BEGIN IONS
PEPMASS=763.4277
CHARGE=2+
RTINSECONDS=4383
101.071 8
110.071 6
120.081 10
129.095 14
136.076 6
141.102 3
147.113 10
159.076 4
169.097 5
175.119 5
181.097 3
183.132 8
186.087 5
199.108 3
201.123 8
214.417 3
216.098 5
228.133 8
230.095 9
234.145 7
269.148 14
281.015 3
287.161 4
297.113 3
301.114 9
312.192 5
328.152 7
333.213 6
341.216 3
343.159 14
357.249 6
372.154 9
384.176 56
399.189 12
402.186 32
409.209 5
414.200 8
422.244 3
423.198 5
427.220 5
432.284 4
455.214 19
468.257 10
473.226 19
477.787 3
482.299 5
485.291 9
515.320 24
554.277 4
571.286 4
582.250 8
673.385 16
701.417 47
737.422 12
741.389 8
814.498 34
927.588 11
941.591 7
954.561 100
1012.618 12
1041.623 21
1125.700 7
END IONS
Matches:
1. INDAANILPTAVVSK (confidence 90%)
Formula: C67H116N18O22
Theoretical neutral mass: 1524.8512 Da
Intensity explained: 28%
Backbone bonds with an ion: 11 of 14
Specificity: one end was not made by the enzyme
Fragment assignments: 147.113 (y1), 228.133 (b2), 234.145 (y2), 301.114 (internal NDA), 312.192 (internal LPT), 333.213 (y3), 341.216 (internal NIL), 343.159 (b3), 372.154 (internal NDAA), 414.200 (b4), 432.284 (y4), 582.250 (b6-NH3), 701.417 (y7), 814.498 (y8), 927.588 (y9), 1041.623 (y10)

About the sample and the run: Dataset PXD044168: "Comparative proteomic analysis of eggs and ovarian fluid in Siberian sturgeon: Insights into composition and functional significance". Origin (species): Acipenser baerii. Digested with trypsin. Mass spectrometer used: Orbitrap Exploris 480.